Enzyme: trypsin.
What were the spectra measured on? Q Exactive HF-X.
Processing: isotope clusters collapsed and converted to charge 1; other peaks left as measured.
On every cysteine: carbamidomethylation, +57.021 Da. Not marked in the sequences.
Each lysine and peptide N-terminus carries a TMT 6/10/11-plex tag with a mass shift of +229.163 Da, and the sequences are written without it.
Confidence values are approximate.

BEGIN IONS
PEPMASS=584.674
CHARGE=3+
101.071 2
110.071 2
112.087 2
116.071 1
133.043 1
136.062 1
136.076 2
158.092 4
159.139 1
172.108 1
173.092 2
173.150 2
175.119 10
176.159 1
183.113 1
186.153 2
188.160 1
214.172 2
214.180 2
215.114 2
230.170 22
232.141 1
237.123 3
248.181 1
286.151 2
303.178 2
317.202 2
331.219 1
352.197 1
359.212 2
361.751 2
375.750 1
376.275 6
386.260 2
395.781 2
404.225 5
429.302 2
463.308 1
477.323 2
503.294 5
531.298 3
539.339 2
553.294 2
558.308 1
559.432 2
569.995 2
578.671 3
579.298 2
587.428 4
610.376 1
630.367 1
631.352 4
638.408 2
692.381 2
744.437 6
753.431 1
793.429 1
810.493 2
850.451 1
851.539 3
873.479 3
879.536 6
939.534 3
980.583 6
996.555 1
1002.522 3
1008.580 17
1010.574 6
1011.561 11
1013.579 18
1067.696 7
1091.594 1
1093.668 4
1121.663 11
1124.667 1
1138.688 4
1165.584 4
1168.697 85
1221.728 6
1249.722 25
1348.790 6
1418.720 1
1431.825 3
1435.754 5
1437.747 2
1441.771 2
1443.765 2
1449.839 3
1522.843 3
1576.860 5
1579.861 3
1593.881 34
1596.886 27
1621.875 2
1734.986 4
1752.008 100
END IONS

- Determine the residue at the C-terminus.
  Arginine (R).

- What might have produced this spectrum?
  KYEELQVTAGR
Estimated confidence: 0.99
Other candidates: none found

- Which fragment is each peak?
  175.12 (y1); 232.14 (y2); 303.18 (y3); 404.23 (y4); 503.29 (y5); 631.35 (y6); 744.44 (y7); 873.48 (y8); 1002.52 (y9); 1165.58 (y10); 587.43 (b1); 375.75 (b2++); 879.54 (b3); 1008.58 (b4); 1121.66 (b5); 1249.72 (b6); 1348.79 (b7); 1449.84 (b8); 158.09 (y1-NH3); 215.11 (y2-NH3); 286.15 (y3-NH3); 1431.83 (b8-H2O); 559.43 (a1); 851.54 (a3); 980.58 (a4); 1093.67 (a5); 1221.73 (a6); 578.67 (precursor-H2O+++); 1752.01 (precursor); 101.07 (imm. Q); 112.09 (imm. R-NH3); 136.08 (imm. Y); 230.17 (tag ion)

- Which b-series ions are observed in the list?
  b1, b2, b3, b4, b5, b6, b7 and b8.

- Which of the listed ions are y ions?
  y1, y2, y3, y4, y5, y6, y7, y8, y9 and y10.

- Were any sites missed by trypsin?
  1, located after K1.

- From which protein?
  Keratin, type II cytoskeletal 75 (KRT75, O95678), residues 345 to 355; it is shared, with other genes numbering 2.